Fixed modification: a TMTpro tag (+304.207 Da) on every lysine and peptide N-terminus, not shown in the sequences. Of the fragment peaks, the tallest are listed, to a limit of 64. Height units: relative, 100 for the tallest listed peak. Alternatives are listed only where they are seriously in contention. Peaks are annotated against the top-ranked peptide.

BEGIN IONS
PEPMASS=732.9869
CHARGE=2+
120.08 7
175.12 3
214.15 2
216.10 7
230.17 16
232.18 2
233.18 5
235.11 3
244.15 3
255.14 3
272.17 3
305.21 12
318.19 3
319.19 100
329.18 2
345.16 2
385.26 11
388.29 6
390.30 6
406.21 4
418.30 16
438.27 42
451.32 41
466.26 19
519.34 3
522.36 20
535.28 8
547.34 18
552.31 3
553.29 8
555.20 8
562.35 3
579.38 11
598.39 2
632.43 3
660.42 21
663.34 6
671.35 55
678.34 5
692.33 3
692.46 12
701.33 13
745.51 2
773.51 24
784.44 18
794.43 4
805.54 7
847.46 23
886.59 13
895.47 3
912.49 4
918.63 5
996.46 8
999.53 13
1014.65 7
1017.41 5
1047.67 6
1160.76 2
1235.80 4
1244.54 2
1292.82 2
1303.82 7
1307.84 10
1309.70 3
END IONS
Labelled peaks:
* 451.32 = y(1) +K
* 579.38 = y(2) +Q
* 692.46 = y(3) +L
* 805.54 = y(4) +L
* 918.63 = y(5) +L
* 1047.67 = y(6) +E
* 418.30 = b(1) +L
* 547.34 = b(2) +E
* 660.42 = b(3) +L
* 773.51 = b(4) +L
* 886.59 = b(5) +L
* 1014.65 = b(6) +Q
* 562.35 = y(2)-NH3
* 390.30 = a(1)
* 519.34 = a(2)
* 632.43 = a(3)
* 745.51 = a(4)
* 305.21 = cleaved tag
Ranked matches:
* LELLLQK (prob. 0.65)
* LEILLQK (prob. 0.30)
Leucine and isoleucine cannot be told apart here.
Precursor neutral mass: 1463.959 Da

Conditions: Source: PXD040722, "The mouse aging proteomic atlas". Organism of origin: Mus musculus. Sample conditions: strain: C57BL/6J; genotype: wild type; mixed in run: ages 6, 15, 24 and 30 months. Digestion of the proteins employed trypsin. Instrument = Orbitrap Fusion Lumos.